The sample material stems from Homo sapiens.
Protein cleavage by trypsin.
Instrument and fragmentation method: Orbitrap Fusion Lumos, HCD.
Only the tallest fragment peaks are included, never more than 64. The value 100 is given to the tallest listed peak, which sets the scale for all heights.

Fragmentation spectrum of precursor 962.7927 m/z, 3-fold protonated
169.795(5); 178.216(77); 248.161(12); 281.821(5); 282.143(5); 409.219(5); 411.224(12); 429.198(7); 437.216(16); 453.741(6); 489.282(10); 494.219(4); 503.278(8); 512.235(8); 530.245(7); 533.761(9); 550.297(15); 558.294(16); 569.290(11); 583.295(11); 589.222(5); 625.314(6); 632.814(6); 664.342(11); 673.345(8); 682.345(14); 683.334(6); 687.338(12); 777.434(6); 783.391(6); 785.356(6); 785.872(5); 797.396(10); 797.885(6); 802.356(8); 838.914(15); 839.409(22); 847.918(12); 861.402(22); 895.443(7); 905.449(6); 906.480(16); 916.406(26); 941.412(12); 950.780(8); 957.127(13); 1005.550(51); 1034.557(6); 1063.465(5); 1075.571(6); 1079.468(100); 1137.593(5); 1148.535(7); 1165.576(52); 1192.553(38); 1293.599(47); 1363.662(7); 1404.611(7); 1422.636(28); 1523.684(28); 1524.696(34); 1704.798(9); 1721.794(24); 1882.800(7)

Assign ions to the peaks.
ion	m/z
y2	248.161
y3	411.224
y4	558.294
y5	687.338
y6	802.356
y7	916.406
y8	1079.468
y9	1192.553
y10	1293.599
y11	1422.636
y12	1523.684
y14	1721.794
y14++	861.402
y15++	941.412
b4	437.216
b5	550.297
b6	664.342
b7	906.480
b7++	453.741
b8	1005.550
b8++	503.278
b9	1165.576
b9++	583.295
b11	1363.662
b11++	682.345
b13++	797.396
b14++	847.918
b3-H2O	282.143
b11-H2O++	673.345
b14-H2O++	838.914
b14-NH3++	839.409
b15-H2O++	895.443
a4	409.219
precursor-NH3+++	957.127
PTTE internal	429.198
PTTET internal	530.245
y12 iso1	1524.696

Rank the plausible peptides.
{"IDAHLNK[+114.0429]VC[+57.0215]PTTETIYNDEFYTK": "high, 99%"}

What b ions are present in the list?
b4, b5, b6, b7, b8, b9, b11, b13 and b14.

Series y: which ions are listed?
y2, y3, y4, y5, y6, y7, y8, y9, y10, y11, y12, y14 and y15.